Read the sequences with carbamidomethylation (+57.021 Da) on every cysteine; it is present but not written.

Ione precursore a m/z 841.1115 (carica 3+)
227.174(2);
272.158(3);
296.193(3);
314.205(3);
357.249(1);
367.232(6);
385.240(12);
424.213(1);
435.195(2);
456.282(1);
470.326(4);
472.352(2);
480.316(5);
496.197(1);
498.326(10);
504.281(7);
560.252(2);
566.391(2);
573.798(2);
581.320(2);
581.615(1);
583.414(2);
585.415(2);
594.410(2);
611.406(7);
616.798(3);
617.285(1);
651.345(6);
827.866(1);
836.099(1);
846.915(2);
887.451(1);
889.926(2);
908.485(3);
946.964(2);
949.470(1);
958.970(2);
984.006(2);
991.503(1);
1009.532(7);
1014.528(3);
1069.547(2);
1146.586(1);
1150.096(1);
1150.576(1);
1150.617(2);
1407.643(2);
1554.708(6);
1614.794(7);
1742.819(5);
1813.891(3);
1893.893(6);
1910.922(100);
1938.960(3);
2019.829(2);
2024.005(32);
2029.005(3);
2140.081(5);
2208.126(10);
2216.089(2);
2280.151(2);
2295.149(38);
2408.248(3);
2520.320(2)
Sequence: LLSALLPAEHCGIHTGSLFFID(-h2o)K, probability 85% or anything else, probability 15%
Elemental formula: C117H181N29O31S
Monoisotopic mass: 2520.3199 Da
Precursor mass error: -2.9 ppm
Share of listed intensity explained: 77%
Bond coverage: 13 of 22
Source protein: Serine (or cysteine) peptidase inhibitor, clade A (alpha-1 antiproteinase, antitrypsin), member 16 (Serpina16, D3Z660)
Position in protein: 116-138
Taxon: Mus musculus
Order not fixed by the main ion series: E9-I13, G16-L18, F20-K23
Peak assignments:
- b2, 227.174
- internal LSA, 272.158
- b3-H2O, 296.193
- b3, 314.205
- a4, 357.249
- b4-H2O, 367.232
- b4, 385.240
- internal PAEH, 435.195
- b5-H2O, 480.316
- b5, 498.326
- y4, 504.281
- y10 2+, 573.798
- a6, 583.414
- b6, 611.406
- y5, 651.345
- y8, 908.485
- y17-H2O 2+, 946.964
- y9, 1009.532
- y10, 1146.586
- y15, 1742.819
- y16, 1813.891
- y17-NH3, 1893.893
- y17, 1910.922
- y18, 2024.005
- y20, 2208.126
- y21, 2295.149
- y22, 2408.248

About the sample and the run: The sample was prepared from Mus musculus. Recorded for this sample: material: sperm from caudal epididymis; time: 8 weeks old; multiplexed genotypes: Tmem232 knockout and wild type. Peptides were generated by digestion with trypsin. Instrument of acquisition: timsTOF Pro. Processing: isotope clusters collapsed and converted to charge 1; other peaks left as measured.